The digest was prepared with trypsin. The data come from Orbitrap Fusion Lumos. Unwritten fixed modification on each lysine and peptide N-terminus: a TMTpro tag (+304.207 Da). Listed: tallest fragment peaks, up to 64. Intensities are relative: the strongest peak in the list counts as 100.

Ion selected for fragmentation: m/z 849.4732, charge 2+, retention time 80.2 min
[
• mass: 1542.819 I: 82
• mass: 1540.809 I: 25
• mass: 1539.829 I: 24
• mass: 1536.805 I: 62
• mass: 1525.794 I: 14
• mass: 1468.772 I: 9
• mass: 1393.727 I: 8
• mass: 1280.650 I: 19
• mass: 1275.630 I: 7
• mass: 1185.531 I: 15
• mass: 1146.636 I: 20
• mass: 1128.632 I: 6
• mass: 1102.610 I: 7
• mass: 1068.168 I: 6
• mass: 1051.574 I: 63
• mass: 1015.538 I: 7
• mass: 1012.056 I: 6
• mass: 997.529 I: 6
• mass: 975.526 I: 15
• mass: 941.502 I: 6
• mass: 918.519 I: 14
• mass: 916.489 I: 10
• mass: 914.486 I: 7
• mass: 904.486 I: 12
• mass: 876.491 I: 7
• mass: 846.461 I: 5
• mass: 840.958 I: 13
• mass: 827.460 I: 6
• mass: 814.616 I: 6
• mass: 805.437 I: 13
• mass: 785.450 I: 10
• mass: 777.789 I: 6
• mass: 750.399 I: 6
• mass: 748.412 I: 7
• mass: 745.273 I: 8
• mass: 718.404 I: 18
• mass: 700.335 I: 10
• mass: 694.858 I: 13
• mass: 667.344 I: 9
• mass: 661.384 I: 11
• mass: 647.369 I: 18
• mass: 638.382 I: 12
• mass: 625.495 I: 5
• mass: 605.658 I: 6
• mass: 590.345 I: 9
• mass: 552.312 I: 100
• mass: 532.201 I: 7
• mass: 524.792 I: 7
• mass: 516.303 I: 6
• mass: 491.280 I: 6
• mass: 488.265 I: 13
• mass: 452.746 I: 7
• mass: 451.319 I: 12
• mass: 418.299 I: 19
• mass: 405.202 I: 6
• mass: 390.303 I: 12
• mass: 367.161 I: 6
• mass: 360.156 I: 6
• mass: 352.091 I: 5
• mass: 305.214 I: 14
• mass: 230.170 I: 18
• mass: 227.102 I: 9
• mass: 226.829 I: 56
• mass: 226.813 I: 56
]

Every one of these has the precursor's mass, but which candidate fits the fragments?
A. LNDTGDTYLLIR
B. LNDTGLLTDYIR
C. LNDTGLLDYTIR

C.

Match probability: 99%
Marked peaks:
whole tag 305.214
a1 390.303
b1 418.299
y4 552.312
b3 647.369
y5 667.344
b4 748.412
b5 805.437
prec-NH3 2+ 840.958
y7-NH3 876.491
b6 918.519
y9 1051.574
b8-H2O 1128.632
b8 1146.636
y11 1280.650
b10-NH3 1393.727
Probably mixed in: YVAFETIYAPEQMPGQQDR, 3+, precursor 849.76. Ions: b3 638.382, y6 700.335, b4 785.450, b6 1015.538, y10 1185.531